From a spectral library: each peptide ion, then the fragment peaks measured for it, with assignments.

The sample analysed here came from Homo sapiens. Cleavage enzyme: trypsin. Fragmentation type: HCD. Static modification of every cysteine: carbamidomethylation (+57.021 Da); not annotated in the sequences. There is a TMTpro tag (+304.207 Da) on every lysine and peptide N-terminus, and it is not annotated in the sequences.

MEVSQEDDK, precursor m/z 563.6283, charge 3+
[
565.299 / 100% b2+
451.322 / 40% y1+
664.367 / 40% b3+
681.376 / 32% y3+
436.257 / 25% b1+
566.350 / 22% y2+
751.400 / 17% b4+
733.389 / 17% b4-H2O+
305.216 / 15% cleaved tag
388.290 / 13%
810.417 / 13% y4+
216.098 / 13% internal SQ
636.373 / 11% a3+
537.304 / 10% a2+
230.172 / 10%
241.082 / 8%
110.071 / 7%
181.061 / 7%
792.405 / 5% y4-H2O+
376.204 / 5%
879.455 / 5% b5+
971.616 / 4%
156.076 / 4%
408.263 / 4% a1+
199.071 / 4%
328.113 / 4%
663.365 / 4% y3-H2O+
233.181 / 4%
921.453 / 4% y5-NH3+
970.624 / 4%
227.066 / 3%
969.619 / 3%
723.407 / 3% a4+
966.581 / 3%
965.592 / 3%
194.648 / 3%
460.737 / 3% y5-H2O++
198.087 / 3% internal SQ-H2O
950.574 / 3%
175.119 / 3%
]
Estimated confidence: 99%

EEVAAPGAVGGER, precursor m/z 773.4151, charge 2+
[
1385.681 / 100%
1384.682 / 78%
742.383 / 27% y8+
804.443 / 27% b5+
1391.700 / 26%
1390.698 / 26%
1383.685 / 23%
1388.690 / 22%
733.406 / 21% b4+
1112.567 / 20% y12+
884.457 / 20% y10+
983.526 / 19% y11+
175.119 / 19% y1+
1367.657 / 18%
563.301 / 17% b2+
662.370 / 15% b3+
813.420 / 13% y9+
725.356 / 13% y8-NH3+
434.258 / 13% b1+
226.119 / 7% internal APG
682.351 / 7%
1313.646 / 7%
401.178 / 6% y4-NH3+
1366.669 / 5%
1414.674 / 5%
418.204 / 5% y4+
1241.612 / 5%
325.188 / 5% internal PGAV
1413.677 / 5%
153.967 / 5%
1029.550 / 5% b8+
1373.684 / 5%
796.395 / 4% y9-NH3+
406.264 / 4% a1+
1371.677 / 4%
634.374 / 4% a3+
1316.650 / 4%
297.192 / 4%
233.181 / 4%
153.856 / 4%
]
Estimated confidence: 99%

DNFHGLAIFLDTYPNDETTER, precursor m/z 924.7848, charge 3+
[
438.220 / 100% b5++
530.280 / 83% b7++
494.762 / 52% b6++
110.071 / 51% imm H
681.352 / 41% b3+
961.418 / 39% y8+
409.710 / 31% b4++
480.764 / 26%
635.297 / 19% y5+
1226.531 / 18% y10+ isotope
1225.528 / 18% y10+
586.822 / 16% b8++
1601.709 / 15% y13+ isotope
1341.558 / 14% y11+ isotope
175.118 / 13% y1+
1340.555 / 13% y11+
1454.642 / 12% y12+ isotope
653.357 / 11% a3+
395.712 / 11%
534.284 / 10% b2+
120.081 / 9% imm F
1453.638 / 9% y12+
1124.481 / 9% y9+
818.410 / 8% b4+
1600.706 / 8% y13+
573.326 / 7%
572.825 / 7%
506.254 / 7% y4+
660.857 / 6% b9++ isotope
420.242 / 5% b1+
660.355 / 5% b9++
774.912 / 5%
1059.554 / 5% b7+
944.394 / 5% y8-NH3+
875.432 / 5% b5+
1714.792 / 5%
864.365 / 4% y7+
516.282 / 4%
988.517 / 4% b6+
327.129 / 4% internal PND
]
Estimated confidence: 99%

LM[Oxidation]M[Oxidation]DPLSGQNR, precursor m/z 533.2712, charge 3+
[
771.408 / 100% y7+
561.272 / 96% y5+
418.300 / 93% b1+
565.334 / 54% b2+
674.356 / 34% y6+
283.171 / 32%
183.149 / 29% internal PL-CO
474.241 / 28% y4+
763.398 / 26% b4-CH4SO+
382.204 / 23%
827.396 / 22% b4+
350.204 / 17%
501.337 / 17% b2-CH4SO+
420.262 / 17%
699.399 / 16%
390.305 / 15% a1+
305.215 / 14% cleaved tag
582.296 / 14%
175.119 / 14% y1+
263.069 / 13% internal M[Oxidation]D
581.292 / 12%
217.064 / 11%
414.202 / 10%
754.384 / 10% y7-NH3+
272.135 / 9% y2-NH3+
546.359 / 9%
278.693 / 9%
314.212 / 8%
419.259 / 8%
544.245 / 7% y5-NH3+
211.143 / 7% internal PL
451.320 / 7%
199.071 / 7%
694.373 / 7%
359.201 / 6%
505.350 / 6%
695.385 / 6%
435.327 / 6%
356.688 / 6%
227.753 / 5%
]
Estimated confidence: 99%

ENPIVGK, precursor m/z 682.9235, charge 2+
[
651.354 / 100%
508.341 / 94% y2+
548.300 / 88% b2+
817.546 / 73% y5+
451.321 / 71% y1+
434.258 / 68% b1+
607.410 / 67% y3+
758.437 / 67% b4+
230.171 / 56%
857.505 / 54% b5+
175.119 / 54%
403.229 / 48%
305.215 / 47% cleaved tag
1204.721 / 45%
1141.561 / 42%
1209.745 / 40%
730.441 / 39% a4+
1140.561 / 35%
1208.737 / 35%
645.354 / 32% b3+
1207.734 / 31%
1203.726 / 30%
110.071 / 27%
1146.580 / 27%
608.339 / 25%
1145.575 / 24%
1144.573 / 24%
622.317 / 24%
931.590 / 24% y6+
233.181 / 23%
136.075 / 21%
406.263 / 19% a1+
1139.567 / 19%
520.306 / 18% a2+
783.416 / 17%
420.242 / 17%
687.400 / 16%
785.411 / 15%
674.407 / 15% prec-NH3++
914.454 / 14%
]
Estimated confidence: 99%